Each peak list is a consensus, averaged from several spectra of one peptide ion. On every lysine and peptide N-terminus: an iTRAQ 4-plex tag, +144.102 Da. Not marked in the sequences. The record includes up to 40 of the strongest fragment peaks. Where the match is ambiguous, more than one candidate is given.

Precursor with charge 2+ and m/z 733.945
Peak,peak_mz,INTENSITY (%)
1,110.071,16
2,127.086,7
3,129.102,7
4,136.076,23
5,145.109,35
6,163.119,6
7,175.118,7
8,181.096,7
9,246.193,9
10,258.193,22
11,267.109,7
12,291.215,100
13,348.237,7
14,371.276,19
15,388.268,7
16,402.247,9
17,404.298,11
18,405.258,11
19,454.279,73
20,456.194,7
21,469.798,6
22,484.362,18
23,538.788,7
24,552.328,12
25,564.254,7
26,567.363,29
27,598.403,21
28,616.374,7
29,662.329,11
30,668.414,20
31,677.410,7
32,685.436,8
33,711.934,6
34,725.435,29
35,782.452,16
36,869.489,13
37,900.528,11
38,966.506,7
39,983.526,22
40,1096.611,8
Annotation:
136.076: Y immonium
145.109: tag ion
258.193: b1
291.215: y1
371.276: b2
454.279: y2
484.362: b3
567.363: y3
598.403: b4
668.414: y4
685.436: b5
725.435: precursor-NH3++
782.452: y5
869.489: y6
900.528: b7
966.506: y7-NH3
983.526: y7
1096.611: y8
Leading candidate: LILNSNTLYK (99%)
PTMs: only the fixed ones
Intensity explained: 72%
Order not fixed by the main ion series: none

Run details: This one is from Plasmodium falciparum. Fragmentation technique: HCD.